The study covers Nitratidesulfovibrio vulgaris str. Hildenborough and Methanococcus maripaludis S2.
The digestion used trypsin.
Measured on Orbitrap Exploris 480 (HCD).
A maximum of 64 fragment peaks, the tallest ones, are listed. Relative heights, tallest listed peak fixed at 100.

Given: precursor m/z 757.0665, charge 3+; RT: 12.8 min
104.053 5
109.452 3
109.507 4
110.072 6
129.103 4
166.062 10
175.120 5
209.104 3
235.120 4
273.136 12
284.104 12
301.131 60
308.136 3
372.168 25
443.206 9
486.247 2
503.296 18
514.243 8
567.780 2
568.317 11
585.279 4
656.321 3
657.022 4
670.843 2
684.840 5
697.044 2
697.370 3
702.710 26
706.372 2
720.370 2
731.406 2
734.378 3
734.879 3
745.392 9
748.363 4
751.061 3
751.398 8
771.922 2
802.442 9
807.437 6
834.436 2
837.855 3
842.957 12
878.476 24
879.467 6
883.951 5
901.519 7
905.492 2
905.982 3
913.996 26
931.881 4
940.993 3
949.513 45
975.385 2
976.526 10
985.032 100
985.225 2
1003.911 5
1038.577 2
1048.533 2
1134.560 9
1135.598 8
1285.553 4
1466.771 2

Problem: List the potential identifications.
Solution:
  YHAAAAAANRHPHVALDSLQR (0.99)

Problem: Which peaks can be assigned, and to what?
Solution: [(110.072, "Imm-H"), (175.120, "y(1)"), (209.104, "internal HA"), (235.120, "internal HP"), (273.136, "a(2)"), (301.131, "b(2)"), (372.168, "b(3)"), (443.206, "b(4)"), (486.247, "a(5)"), (503.296, "y(4)"), (514.243, "b(5)"), (567.780, "b(11)²⁺"), (568.317, "y(10)²⁺"), (585.279, "b(6)"), (656.321, "b(7)"), (657.022, "y(19)³⁺"), (684.840, "b(13)²⁺"), (702.710, "y(20)³⁺"), (731.406, "y(6)"), (734.378, "b(14)²⁺"), (734.879, "b(14)²⁺ 13C"), (751.061, "p-H2O³⁺"), (751.398, "p-H2O³⁺ 13C"), (771.922, "y(13)²⁺"), (802.442, "y(7)"), (807.437, "y(14)²⁺"), (834.436, "y(15)-NH3²⁺"), (842.957, "y(15)²⁺"), (878.476, "y(16)²⁺"), (883.951, "b(17)²⁺"), (901.519, "y(8)"), (913.996, "y(17)²⁺"), (940.993, "y(18)-NH3²⁺"), (949.513, "y(18)²⁺"), (976.526, "y(19)-NH3²⁺"), (985.032, "y(19)²⁺"), (1038.577, "y(9)"), (1134.560, "b(11)")]